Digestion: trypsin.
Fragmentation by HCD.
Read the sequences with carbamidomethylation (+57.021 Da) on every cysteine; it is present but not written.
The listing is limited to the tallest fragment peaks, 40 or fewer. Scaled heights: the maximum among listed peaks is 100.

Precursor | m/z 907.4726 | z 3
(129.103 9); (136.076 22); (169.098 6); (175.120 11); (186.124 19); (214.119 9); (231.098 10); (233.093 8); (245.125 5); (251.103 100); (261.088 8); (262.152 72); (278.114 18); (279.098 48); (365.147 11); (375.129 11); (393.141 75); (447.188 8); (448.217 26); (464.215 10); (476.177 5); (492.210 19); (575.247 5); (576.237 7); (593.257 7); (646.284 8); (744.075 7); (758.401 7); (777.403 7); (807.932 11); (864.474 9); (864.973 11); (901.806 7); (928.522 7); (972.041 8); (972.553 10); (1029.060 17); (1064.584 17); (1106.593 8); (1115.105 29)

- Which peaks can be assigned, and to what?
  136.076 Imm-Y; 175.120 y1; 186.124 internal-NV-CO; 214.119 internal-NV; 245.125 y2-NH3; 251.103 a2; 261.088 b2-H2O; 262.152 y2; 278.114 internal-YN; 279.098 b2; 365.147 a3; 375.129 b3-H2O; 393.141 b3; 448.217 y4; 464.215 a4; 492.210 b4; 575.247 b5-H2O; 576.237 b5-NH3; 593.257 b5; 646.284 b6-H2O; 758.401 y14++; 807.932 y15++; 864.474 y16++; 864.973 y16++ 13C; 928.522 y17++; 972.041 y18++; 1029.060 y19++; 1064.584 y20++; 1106.593 y21-NH3++; 1115.105 y21++

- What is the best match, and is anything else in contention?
  DYNVTANSKLVIITAGARQQEGESR, secure, 99%